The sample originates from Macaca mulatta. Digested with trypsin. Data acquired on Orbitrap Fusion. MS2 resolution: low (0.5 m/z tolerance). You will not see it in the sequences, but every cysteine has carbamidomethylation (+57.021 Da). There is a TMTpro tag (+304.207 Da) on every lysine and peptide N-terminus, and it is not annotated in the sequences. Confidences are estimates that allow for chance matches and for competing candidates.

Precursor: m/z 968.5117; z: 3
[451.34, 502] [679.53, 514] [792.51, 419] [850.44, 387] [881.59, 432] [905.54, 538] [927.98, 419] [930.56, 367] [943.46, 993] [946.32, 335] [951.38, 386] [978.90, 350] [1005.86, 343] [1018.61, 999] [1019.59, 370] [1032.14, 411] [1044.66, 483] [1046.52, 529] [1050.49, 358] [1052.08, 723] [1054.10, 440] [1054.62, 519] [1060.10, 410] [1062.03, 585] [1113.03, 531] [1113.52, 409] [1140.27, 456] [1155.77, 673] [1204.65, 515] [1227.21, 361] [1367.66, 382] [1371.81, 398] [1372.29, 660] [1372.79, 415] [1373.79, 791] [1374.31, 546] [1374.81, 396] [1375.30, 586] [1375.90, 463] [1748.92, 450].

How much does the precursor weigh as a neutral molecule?
2902.513 Da, where the mass equals 3 times (m/z − 1.00728).

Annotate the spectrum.
m/z 451.34: y1 +K
m/z 679.53: y3 +VE
m/z 881.59: y5 +SD
m/z 1044.66: y6 +Y
m/z 1204.65: y7 +C
m/z 1367.66: y8 +Y
m/z 1748.92: y12
m/z 943.46: y13++ +H
m/z 792.51: b5
m/z 905.54: b6 +L
m/z 1018.61: b7 +I
m/z 1155.77: b8 +H
m/z 850.44: b13++
m/z 930.56: b14++ +C
m/z 1113.03: b17++ +YSD
m/z 1227.21: b19++ +VE
m/z 1019.59: b7 isotope

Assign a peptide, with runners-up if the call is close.
GPGLYLIHGPNLYCYSDVEK, confident